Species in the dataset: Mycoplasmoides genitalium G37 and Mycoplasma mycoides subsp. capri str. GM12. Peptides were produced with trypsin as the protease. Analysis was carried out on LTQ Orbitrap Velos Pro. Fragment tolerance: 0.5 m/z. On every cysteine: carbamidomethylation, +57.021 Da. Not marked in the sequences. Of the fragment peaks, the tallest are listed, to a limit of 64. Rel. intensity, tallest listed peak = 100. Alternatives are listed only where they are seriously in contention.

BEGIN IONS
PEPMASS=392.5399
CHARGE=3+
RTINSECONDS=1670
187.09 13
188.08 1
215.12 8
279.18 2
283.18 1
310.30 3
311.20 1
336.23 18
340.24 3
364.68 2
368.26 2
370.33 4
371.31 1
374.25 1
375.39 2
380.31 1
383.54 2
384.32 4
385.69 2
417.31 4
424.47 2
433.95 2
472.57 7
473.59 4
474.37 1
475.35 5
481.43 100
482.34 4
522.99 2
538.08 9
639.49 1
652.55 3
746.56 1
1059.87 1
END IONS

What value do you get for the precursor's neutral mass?
Using (m/z − 1.00728) × 3, the mass is 1174.598 Da.

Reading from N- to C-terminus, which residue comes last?
K, lysine.

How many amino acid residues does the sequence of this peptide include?
10 amino acid residues.

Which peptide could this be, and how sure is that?
TINTAHVEYK (confidence 99%)

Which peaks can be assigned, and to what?
a2 187.09 | b2 215.12 | y2 310.30 | y6-18^2 364.68 | y7^2 424.47 | b8^2 433.95 | y8^2 481.43 | y9^2 or y4 538.08

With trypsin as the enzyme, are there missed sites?
None.

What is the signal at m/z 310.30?
m/z 310.30 is y2: the last 2 residues (YK), charge 1+.